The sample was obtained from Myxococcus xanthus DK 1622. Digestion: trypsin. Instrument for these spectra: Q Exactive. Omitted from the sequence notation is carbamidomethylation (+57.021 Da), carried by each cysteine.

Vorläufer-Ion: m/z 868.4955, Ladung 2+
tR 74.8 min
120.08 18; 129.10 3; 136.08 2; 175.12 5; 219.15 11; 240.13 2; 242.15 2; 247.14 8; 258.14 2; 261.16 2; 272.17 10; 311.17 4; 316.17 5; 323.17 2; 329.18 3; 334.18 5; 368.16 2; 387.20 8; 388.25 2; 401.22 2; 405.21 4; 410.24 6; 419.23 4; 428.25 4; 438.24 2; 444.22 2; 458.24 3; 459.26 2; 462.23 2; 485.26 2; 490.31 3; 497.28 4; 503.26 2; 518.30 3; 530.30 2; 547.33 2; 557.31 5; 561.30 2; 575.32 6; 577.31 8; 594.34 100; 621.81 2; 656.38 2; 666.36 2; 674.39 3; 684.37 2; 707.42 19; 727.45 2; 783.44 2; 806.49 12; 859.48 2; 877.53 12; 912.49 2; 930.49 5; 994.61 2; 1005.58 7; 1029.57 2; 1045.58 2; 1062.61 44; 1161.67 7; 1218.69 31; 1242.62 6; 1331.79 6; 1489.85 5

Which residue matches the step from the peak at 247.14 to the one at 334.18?
Peak-to-peak difference 87.04; matches serine (S), residue mass 87.03.

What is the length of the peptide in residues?
Number of residues: 17.

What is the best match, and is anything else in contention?
FVSALGVGQAVLPPQPR
Est. probability: 0.99

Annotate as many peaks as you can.
175.12	y1
272.17	y2
497.28	y4
594.34	y5
707.42	y6
806.49	y7
877.53	y8
1005.58	y9
1062.61	y10
1161.67	y11
1218.69	y12
1331.79	y13
1489.85	y15
247.14	b2
334.18	b3
405.21	b4
518.30	b5
575.32	b6
674.39	b7
1029.57	b11
577.31	y5-NH3
1045.58	y10-NH3
316.17	b3-H2O
387.20	b4-H2O
557.31	b6-H2O
656.38	b7-H2O
912.49	b10-H2O
219.15	a2
490.31	a5
240.13	int. VSA-H2O
242.15	int. ALG
258.14	int. VSA
323.17	int. PPQ
329.18	int. SALG
120.08	imm. F

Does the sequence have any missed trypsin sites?
There are none.

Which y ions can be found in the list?
y1, y2, y4, y5, y6, y7, y8, y9, y10, y11, y12, y13 and y15.